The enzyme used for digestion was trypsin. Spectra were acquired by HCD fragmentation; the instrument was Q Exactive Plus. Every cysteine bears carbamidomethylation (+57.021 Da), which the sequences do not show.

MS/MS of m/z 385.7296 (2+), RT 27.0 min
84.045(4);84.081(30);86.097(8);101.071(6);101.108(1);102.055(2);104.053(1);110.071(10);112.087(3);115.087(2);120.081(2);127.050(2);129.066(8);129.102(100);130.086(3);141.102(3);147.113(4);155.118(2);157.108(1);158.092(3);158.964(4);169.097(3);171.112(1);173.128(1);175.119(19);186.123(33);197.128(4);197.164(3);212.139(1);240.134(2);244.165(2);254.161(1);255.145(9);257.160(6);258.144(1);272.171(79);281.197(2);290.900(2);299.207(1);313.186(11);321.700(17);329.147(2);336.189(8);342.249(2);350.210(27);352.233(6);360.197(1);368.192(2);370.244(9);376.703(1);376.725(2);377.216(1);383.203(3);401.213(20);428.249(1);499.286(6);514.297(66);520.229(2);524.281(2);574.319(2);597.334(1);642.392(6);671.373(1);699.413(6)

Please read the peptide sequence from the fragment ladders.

The precursor m/z of 385.7296 at charge 2+ translates to a neutral mass of 769.445 Da.

y series, C-terminal end first, starting from the mass of water plus a proton (19.018):
y1 175.119: +156.101 = R
y2 272.171: +97.052 = P
y3 401.213: +129.042 = E
y4 514.297: +113.084 = L/I
y5 642.392: +128.095 = K
y6 699.413: +57.021 = G
Beyond the last y ion, up to the whole peptide (MH+): 71.04 = A

b ladder, starting at 1.007 for a proton, read from the N-terminus:
b ion 129.066: +128.059 = a mass that would fit Q, or A + G
b ion 257.160: +128.094 = K
b ion 370.244: +113.084 = L/I
b ion 499.286: +129.042 = E
From the last b ion to the whole peptide (MH+ - H2O): 253.16 = a mass that would fit P + R

The matched peptide is AGKLEPR, calculated mass 769.445 Da. The mass differences alone cannot distinguish L from I.

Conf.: 0.99
Fragment ions:
  84.05 imm(E-18)
  84.08 imm(K-17)
  86.10 imm(L/I)
  101.07 a_2
  101.11 imm(K)
  102.06 imm(E)
  112.09 imm(R-17)
  129.07 b_2
  157.11 y_1-18
  158.09 y_1-17
  175.12 y_1
  186.12 int. GK
  240.13 b_3-17
  254.16 y_2-18
  255.15 y_2-17
  257.16 b_3
  272.17 y_2
  299.21 int. GKL
  313.19 y_5-17(2+)
  321.70 y_5(2+)
  342.25 a_4
  350.21 y_6(2+)
  352.23 b_4-18
  370.24 b_4
  376.73 p-18(2+)
  377.22 p-17(2+)
  383.20 y_3-18
  401.21 y_3
  428.25 int. GKLE
  499.29 b_5
  514.30 y_4
  642.39 y_5
  699.41 y_6